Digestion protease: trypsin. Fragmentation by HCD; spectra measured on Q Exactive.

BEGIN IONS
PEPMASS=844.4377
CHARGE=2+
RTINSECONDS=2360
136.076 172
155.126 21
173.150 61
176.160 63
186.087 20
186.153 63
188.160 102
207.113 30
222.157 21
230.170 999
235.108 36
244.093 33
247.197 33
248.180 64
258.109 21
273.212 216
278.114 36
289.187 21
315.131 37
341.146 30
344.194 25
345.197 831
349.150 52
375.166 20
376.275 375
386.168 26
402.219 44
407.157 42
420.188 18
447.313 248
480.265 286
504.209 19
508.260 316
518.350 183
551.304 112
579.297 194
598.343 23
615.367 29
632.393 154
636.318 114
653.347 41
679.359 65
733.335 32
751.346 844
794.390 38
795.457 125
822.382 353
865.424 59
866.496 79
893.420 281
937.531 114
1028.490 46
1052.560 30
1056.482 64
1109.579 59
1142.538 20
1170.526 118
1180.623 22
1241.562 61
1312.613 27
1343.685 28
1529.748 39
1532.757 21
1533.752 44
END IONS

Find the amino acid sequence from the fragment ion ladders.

Precursor m/z 844.4377 at 2+ works out to 1686.861 Da neutral mass.

Take water plus a proton (19.018) as the start and read the y series from the C-terminus:
y1 376.275: +357.257 = K(+229.16)
y2 447.313: +71.038 = A
y3 518.350: +71.037 = A
y4 632.393: +114.043 = N
y5 795.457: +163.064 = Y
y6 866.496: +71.039 = A
y7 937.531: +71.035 = A
y8 1052.560: +115.029 = D
y9 1109.579: +57.019 = G
y10 1180.623: +71.044 = A
y11 1343.685: +163.062 = Y
Subtract the last y ion from the whole peptide (MH+): 344.18 = D with the terminal +229.16

b series, reading in from the N-terminus, initial value a proton (1.007):
b1 345.197: +344.190 = D with the terminal +229.16
b2 508.260: +163.063 = Y
b3 579.297: +71.037 = A
b4 636.318: +57.021 = G
b5 751.346: +115.028 = D
b6 822.382: +71.036 = A
b7 893.420: +71.038 = A
b8 1056.482: +163.062 = Y
b9 1170.526: +114.044 = N
b10 1241.562: +71.036 = A
From the end of the b ladder to the whole peptide (MH+, less water): 428.30 = a gap that fits A + K(+229.16) (order open)

For the matched peptide, (tmt)-DYAGDAAYNAAK(tmt), the calculated mass is 1686.862 Da.

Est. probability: 0.99
Fragment ions:
- 136.076: imm. Y
- 186.087: internal NA
- 207.113: internal YA-CO
- 230.170: tag ion
- 235.108: internal YA
- 244.093: internal AGD
- 258.109: internal DAA
- 278.114: internal YN
- 315.131: internal AGDA
- 345.197: b1
- 349.150: internal AYN
- 376.275: y1
- 407.157: internal YAGD
- 420.188: internal AAYN
- 447.313: y2
- 480.265: a2
- 508.260: b2
- 518.350: y3
- 551.304: a3
- 579.297: b3
- 615.367: y4-NH3
- 632.393: y4
- 636.318: b4
- 733.335: b5-H2O
- 751.346: b5
- 794.390: a6
- 795.457: y5
- 822.382: b6
- 865.424: a7
- 866.496: y6
- 893.420: b7
- 937.531: y7
- 1028.490: a8
- 1052.560: y8
- 1056.482: b8
- 1109.579: y9
- 1142.538: a9
- 1170.526: b9
- 1180.623: y10
- 1241.562: b10
- 1343.685: y11